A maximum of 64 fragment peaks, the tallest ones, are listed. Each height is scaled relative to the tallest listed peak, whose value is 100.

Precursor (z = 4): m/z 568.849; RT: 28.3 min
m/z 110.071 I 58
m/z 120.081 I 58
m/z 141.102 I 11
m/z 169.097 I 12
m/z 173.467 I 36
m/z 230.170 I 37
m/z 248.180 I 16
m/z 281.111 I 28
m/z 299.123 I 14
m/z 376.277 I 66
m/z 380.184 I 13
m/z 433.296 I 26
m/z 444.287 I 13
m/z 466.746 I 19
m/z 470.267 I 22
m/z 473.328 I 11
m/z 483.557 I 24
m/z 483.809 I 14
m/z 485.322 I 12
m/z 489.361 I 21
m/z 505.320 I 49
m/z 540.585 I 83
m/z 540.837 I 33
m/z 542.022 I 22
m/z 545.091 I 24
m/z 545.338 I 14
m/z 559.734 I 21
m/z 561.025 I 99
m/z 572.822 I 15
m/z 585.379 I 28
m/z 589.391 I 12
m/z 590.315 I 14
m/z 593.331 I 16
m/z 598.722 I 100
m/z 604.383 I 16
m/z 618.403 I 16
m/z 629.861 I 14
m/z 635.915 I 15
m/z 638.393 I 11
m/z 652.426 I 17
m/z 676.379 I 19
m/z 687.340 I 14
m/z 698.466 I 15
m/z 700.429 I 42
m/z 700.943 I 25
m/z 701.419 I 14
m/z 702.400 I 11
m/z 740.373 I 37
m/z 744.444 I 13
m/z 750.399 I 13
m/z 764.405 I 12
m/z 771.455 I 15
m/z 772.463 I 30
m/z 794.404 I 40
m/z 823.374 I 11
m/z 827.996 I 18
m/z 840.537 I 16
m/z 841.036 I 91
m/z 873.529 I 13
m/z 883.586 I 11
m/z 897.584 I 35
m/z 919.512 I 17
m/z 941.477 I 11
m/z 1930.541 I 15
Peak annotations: y1 +K(tmt) = 376.28, y2 +E = 505.32, y3 +L = 618.40, y6 +PSA = 873.53, y10²⁺ = 744.44, b3 +(tmt)-LLE = 585.38, b4 +L = 698.47, b8²⁺ = 635.92, b9²⁺ +E = 700.43, b12²⁺ +PSA = 828.00, intact tag = 230.17
Likeliest peptide: (tmt)-LLELSGAK(tmt)EPSALEK(tmt), confident, 99%
Elemental formula: C94[13C]12H181N20[15N]3O30; Theoretical neutral mass: 2271.3658 Da; Intensity explained: 19%; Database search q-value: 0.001; Protein: Uncharacterized protein (CHLRE_13g562850v5, A8HR79); Position in protein: 185-199; Protein's organism: Chlamydomonas reinhardtii; Measured neutral mass: 2271.367 Da

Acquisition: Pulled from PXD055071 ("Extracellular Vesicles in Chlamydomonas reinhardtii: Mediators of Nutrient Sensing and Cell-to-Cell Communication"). The sample was taken from Chlamydomonas reinhardtii. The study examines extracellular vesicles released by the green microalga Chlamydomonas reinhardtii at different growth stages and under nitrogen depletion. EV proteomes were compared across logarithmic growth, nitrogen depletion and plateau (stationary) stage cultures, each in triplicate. The sample: material: extracellular vesicles from culture medium. Digestion of the proteins employed trypsin. Fragment spectra were generated by HCD and measured on Orbitrap Fusion.